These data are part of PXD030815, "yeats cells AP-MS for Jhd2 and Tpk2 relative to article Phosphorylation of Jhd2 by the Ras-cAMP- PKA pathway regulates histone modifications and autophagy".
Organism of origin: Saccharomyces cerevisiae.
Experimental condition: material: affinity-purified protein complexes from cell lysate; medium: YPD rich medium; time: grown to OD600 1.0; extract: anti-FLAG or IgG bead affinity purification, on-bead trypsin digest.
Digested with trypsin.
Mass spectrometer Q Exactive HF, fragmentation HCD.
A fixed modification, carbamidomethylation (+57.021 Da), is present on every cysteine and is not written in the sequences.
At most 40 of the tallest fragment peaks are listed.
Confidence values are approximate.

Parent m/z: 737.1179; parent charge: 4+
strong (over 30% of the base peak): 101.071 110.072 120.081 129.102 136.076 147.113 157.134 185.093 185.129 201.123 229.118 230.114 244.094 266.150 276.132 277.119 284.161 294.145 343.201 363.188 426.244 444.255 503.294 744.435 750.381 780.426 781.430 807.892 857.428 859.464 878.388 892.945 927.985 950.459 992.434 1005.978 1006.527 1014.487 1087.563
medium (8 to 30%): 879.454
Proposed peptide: NDKLDYENVPSVIFSHPEAGSIGISEK 90%
Modified residues: none
Theoretical neutral mass: 2944.4454 Da
Mass error: -1.0 ppm
Share of listed intensity explained: 34%
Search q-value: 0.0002
From protein: Glutathione reductase (GLR1, P41921)
Protein positions: 364-390
Residues the ladder does not order: N1-E7, S11-H16, P17-I24, S25-E26
Matched peaks:
* 110.072 = imm(H)
* 120.081 = imm(F)
* 129.102 = y1-H2O
* 136.076 = imm(Y)
* 147.113 = y1
* 266.150 = int(VPS-H2O)
* 284.161 = int(VPS)
* 363.188 = y3
* 878.388 = b7
* 879.454 = y17²⁺
* 927.985 = y18²⁺
* 992.434 = b8
* 1087.563 = y11